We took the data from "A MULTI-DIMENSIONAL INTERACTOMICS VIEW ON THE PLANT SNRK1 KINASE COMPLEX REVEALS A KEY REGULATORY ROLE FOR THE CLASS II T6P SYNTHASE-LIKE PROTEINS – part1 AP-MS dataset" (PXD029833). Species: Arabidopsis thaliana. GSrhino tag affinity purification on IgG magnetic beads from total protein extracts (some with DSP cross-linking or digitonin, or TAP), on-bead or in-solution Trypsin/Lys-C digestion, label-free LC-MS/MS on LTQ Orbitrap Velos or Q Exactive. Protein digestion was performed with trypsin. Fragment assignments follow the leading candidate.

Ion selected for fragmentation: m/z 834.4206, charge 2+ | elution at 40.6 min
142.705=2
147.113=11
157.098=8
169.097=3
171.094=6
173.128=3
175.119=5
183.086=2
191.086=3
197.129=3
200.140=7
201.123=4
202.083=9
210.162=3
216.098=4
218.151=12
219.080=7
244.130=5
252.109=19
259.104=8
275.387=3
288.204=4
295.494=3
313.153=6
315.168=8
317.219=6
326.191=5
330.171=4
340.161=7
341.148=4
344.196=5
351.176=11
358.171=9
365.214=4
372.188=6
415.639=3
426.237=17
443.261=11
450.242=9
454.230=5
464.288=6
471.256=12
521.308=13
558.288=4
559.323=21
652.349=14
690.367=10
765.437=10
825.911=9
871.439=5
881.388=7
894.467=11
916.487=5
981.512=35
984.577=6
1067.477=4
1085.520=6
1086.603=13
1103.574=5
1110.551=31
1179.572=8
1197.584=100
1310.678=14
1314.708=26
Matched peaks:
  147.113 y1
  157.098 b2
  200.140 y2-H2O
  201.123 y2-NH3
  202.083 int SN
  218.151 y2
  244.130 b3
  259.104 int GSN
  315.168 int SNL
  317.219 y3
  340.161 b4-H2O
  341.148 b4-NH3
  358.171 b4
  372.188 int GSNL
  443.261 a5
  454.230 b5-NH3
  464.288 y4
  471.256 b5
  521.308 y5
  558.288 b6
  652.349 y6
  765.437 y7
  825.911 p-NH3(2+)
  894.467 y8
  981.512 y9
  1110.551 y10
  1179.572 y11-H2O
  1197.584 y11
  1310.678 y12
Hits:
  VGSNLSESEIMGFVAK: 99%
Modifications: none
Elemental formula: C72H118N18O25S
Calculated mass: 1666.8236 Da
Mass error: +1.8 ppm
Bond coverage: 14 of 15
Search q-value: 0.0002
Observed mass: 1666.827 Da
Stretches of unproven order: V1-G2